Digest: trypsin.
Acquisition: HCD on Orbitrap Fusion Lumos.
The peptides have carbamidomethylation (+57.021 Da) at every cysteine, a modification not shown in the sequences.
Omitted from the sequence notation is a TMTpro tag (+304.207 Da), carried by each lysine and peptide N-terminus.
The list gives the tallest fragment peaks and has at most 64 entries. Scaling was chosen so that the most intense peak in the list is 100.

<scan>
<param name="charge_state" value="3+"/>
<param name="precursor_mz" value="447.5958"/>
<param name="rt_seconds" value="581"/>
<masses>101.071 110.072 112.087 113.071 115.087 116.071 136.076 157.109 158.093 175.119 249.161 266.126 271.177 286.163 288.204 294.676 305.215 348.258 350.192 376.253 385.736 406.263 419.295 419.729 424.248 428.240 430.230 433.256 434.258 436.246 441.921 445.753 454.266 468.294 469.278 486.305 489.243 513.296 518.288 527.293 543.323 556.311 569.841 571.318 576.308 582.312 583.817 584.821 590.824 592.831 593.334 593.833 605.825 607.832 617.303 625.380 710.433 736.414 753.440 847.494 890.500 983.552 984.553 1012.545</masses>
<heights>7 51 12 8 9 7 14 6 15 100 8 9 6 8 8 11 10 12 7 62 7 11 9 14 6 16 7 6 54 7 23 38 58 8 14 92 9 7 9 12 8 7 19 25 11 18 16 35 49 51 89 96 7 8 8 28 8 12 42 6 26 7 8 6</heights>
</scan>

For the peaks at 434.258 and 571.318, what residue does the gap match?
The observed gap, 137.060, agrees with the residue mass of histidine (H), 137.059.

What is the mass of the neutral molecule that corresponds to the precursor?
(m/z − 1.00728) × 3 = 1339.766 Da.

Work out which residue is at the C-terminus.
Arginine [R].

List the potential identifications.
EHQRPTLR 0.99

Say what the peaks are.
* 175.119 = y1 +R
* 288.204 = y2 +L
* 486.305 = y4 +PT
* 385.736 = y6++ +QR
* 454.266 = y7++ +H
* 434.258 = b1 +E
* 571.318 = b2 +H
* 286.163 = b2++
* 350.192 = b3++ +Q
* 428.240 = b4++ +R
* 527.293 = b6++ +PT
* 157.109 = y1-H2O
* 158.093 = y1-NH3
* 271.177 = y2-NH3
* 468.294 = y4-H2O
* 469.278 = y4-NH3
* 625.380 = y5-NH3
* 753.440 = y6-NH3
* 890.500 = y7-NH3
* 445.753 = y7-NH3++
* 419.729 = b4-NH3++
* 518.288 = b6-H2O++
* 406.263 = a1
* 543.323 = a2
* 441.921 = precursor-NH3+++
* 266.126 = internal HQ
* 101.071 = immonium Q
* 110.072 = immonium H
* 112.087 = immonium R-NH3
* 305.215 = intact tag

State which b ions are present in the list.
b1, b2, b3, b4 and b6.